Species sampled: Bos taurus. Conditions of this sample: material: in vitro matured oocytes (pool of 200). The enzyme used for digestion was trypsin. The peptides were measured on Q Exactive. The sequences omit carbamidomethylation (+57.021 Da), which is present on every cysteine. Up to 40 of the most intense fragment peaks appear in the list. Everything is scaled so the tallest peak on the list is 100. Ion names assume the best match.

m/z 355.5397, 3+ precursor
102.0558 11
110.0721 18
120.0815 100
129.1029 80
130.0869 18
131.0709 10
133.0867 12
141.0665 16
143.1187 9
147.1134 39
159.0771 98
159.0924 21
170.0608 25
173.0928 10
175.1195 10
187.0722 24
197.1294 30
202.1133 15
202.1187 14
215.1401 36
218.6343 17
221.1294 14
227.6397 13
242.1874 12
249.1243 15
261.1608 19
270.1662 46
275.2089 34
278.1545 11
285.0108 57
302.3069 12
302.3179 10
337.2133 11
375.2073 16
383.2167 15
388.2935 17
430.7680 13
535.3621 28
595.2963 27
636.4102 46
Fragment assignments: y1 at 147.1134; y2 at 275.2089; y3 at 388.2935; y4 at 535.3621; y5 at 636.4102; b2 at 187.0722; y1-H2O at 129.1029; y1-NH3 at 130.0869; y7-H2O++ at 430.7680; a2 at 159.0771; IT-H2O internal at 197.1294; IT internal at 215.1401; TF-CO internal at 221.1294; IK internal at 242.1874; TF internal at 249.1243; FI internal at 261.1608; E immonium at 102.0558; F immonium at 120.0815
Assignment: DAEITFIKK
Estimated probability: 0.99
PTMs: none
Formula: C49H81N11O15
Calculated monoisotopic mass: 1063.5914 Da
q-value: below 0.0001
Taxon: Bos taurus
Observed mass: 1063.597 Da
Order not shown by the fragments: D1-A2, E3-I4